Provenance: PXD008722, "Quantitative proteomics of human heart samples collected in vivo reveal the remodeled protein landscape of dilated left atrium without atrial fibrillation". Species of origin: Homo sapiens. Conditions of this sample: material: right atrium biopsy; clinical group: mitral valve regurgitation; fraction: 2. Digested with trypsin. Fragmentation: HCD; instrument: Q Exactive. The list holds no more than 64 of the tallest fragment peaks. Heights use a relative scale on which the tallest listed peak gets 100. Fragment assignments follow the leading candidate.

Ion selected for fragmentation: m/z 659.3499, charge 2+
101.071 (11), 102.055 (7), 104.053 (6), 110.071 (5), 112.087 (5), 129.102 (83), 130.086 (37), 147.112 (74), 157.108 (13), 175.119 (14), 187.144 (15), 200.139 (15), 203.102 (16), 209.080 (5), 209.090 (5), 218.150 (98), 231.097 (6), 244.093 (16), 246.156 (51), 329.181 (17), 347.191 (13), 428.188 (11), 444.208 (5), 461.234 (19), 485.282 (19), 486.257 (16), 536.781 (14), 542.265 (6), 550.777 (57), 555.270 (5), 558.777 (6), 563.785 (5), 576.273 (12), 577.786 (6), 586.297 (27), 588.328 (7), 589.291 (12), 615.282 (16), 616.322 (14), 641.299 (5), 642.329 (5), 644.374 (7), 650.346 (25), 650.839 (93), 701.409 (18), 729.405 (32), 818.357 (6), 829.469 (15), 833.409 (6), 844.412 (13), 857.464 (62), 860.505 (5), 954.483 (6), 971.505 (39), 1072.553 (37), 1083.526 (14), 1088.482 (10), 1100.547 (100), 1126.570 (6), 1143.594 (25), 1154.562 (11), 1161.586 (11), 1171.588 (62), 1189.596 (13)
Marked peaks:
  147.112 y1
  218.150 y2
  347.191 y3
  461.234 y4
  589.291 y5
  833.409 y7
  1161.586 y10
  485.282 b4
  616.322 b5
  729.405 b6
  857.464 b7
  971.505 b8
  486.257 b8^2
  1100.547 b9
  550.777 b9^2
  1171.588 b10
  586.297 b10^2
  129.102 y1-H2O
  130.086 y1-NH3
  200.139 y2-H2O
  329.181 y3-H2O
  444.208 y4-NH3
  954.483 b8-NH3
  1083.526 b9-NH3
  542.265 b9-NH3^2
  1154.562 b10-NH3
  577.786 b10-NH3^2
  588.328 a5
  701.409 a6
  829.469 a7
  1072.553 a9
  1143.594 a10
  650.346 precursor-H2O^2
  650.839 precursor-NH3^2
  244.093 int. NE
  101.071 imm Q
  102.055 imm E
  104.053 imm M
  112.087 imm R-NH3
Best candidate: RKAEMLQNEAK (high, 99%)
Molecular formula: C54H96N18O18S; Explained intensity: 81%; Bonds covered: 8 of 10; Precursor neutral mass: 1316.685 Da